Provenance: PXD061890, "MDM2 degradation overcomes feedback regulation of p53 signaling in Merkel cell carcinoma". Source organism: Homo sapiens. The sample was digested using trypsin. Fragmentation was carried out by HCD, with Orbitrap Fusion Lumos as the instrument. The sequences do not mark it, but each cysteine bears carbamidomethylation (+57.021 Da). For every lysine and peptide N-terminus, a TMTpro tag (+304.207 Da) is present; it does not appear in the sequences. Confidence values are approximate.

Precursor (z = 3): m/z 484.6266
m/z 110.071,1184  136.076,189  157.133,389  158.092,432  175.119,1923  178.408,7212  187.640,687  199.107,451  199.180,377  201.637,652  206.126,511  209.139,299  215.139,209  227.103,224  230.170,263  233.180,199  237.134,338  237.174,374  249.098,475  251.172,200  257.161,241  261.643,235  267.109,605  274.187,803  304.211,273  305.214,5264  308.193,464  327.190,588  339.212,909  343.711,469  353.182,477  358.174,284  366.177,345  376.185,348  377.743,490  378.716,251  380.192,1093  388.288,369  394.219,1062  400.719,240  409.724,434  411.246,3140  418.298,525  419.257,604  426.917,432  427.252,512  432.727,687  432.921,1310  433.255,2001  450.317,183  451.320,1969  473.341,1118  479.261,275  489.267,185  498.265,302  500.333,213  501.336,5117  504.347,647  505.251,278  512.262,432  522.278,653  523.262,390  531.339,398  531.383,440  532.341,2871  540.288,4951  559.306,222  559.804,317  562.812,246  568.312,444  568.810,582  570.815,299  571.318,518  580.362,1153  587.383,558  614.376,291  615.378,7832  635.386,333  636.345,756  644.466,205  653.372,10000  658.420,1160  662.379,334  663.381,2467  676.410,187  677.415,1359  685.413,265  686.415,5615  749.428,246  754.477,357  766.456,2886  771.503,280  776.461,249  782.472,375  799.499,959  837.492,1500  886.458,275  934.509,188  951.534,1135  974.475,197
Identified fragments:
y1 +R: 175.12
y2 +V: 274.19
y3 +H: 411.25
y3^2+: 206.13
y4 +E: 540.29
y5 +I: 653.37
y5^2+: 327.19
y6 +I: 766.46
y7 +A: 837.49
y8 +N: 951.53
b2 +PV: 501.34
b3 +N: 615.38
b4 +A: 686.42
b5 +I: 799.50
y1-NH3: 158.09
y2-NH3: 257.16
y3-NH3: 394.22
y4-H2O: 522.28
y4-NH3: 523.26
y4-H2O^2+: 261.64
y5-NH3: 636.35
y6-NH3: 749.43
y8-NH3: 934.51
b5-NH3: 782.47
a2: 473.34
a3: 587.38
a4: 658.42
a5: 771.50
internal HV-CO: 209.14
internal HV: 237.13
internal EH-H2O: 249.10
internal EH: 267.11
internal EHV: 366.18
internal IEH: 380.19
internal AIIE: 427.25
internal IEHV: 479.26
imm H: 110.07
whole tag: 305.21
What it could be:
- PVNAIIEHVR | 99%
Mods: only the fixed ones | Monoisotopic mass: 1450.8581 Da | Mass error: -0.1 ppm | Explained intensity: 62% | Cleavages seen: 8 of 9 | Protein's organism: Homo sapiens | Precursor neutral mass: 1450.858 Da